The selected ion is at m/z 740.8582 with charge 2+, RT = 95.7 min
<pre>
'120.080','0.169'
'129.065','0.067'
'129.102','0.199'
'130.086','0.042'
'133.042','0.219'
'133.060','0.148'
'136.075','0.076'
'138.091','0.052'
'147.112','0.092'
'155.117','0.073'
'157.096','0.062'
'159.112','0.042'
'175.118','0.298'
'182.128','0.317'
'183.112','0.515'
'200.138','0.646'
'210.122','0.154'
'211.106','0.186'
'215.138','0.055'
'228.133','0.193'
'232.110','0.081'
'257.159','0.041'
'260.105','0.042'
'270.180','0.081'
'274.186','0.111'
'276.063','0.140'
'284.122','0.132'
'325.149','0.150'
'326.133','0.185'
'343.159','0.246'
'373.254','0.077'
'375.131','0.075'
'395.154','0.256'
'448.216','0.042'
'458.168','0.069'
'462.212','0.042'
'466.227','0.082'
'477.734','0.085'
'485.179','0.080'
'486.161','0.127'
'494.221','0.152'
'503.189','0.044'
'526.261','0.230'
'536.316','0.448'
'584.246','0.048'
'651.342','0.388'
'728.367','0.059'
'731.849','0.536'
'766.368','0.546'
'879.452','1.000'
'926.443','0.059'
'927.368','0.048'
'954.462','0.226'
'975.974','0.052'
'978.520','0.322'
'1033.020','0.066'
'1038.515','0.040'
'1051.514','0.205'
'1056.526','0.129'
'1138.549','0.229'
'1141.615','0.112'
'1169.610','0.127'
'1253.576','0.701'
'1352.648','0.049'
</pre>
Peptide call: QVDC[Carbamidomethyl]VLDDYVVR, 99%
Modified residues: carbamidomethylation on C4 | Elemental formula: C63H101N17O22S | Error: -0.6 ppm | Explained intensity: 64% | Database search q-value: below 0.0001 | From protein: Cystatin kininogen-type domain-containing protein (kng1, A0A671TP38) | Measured neutral mass: 1479.702 Da | Residues whose order the peaks leave open: none
Peak assignments:
175.12: y1
274.19: y2
373.25: y3
536.32: y4
651.34: y5
766.37: y6
879.45: y7
978.52: y8
1138.55: y9
1253.58: y10
1352.65: y11
228.13: b2
343.16: b3
503.19: b4
257.16: y2-NH3
210.12: b2-H2O
211.11: b2-NH3
325.15: b3-H2O
326.13: b3-NH3
485.18: b4-H2O
486.16: b4-NH3
584.25: b5-H2O
200.14: a2
731.85: precursor-H2O++
232.11: internal C[Carbamidomethyl]V-CO
260.11: internal C[Carbamidomethyl]V
276.06: internal DC[Carbamidomethyl]
375.13: internal VDC[Carbamidomethyl]
133.04: imm. C(cam)
136.08: imm. Y
Probable second peptide in the scan: GVLVGEREDTLPPEYRFDK, charge 3, m/z 740.71; its peaks: y1 147.11, b2 157.10, b3 270.18, y5 728.37, y7 954.46, y8 1051.51, b10 1056.53, b11 1169.61

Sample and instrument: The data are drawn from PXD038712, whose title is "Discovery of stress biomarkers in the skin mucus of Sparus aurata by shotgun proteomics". Species of origin: Sparus aurata. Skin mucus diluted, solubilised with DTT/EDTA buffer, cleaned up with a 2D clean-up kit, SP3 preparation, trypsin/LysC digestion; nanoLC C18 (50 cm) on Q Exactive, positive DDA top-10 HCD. Recorded for this sample: material: skin mucus; treatment: hypoxia. Cleavage enzyme: trypsin. Instrument used: Q Exactive.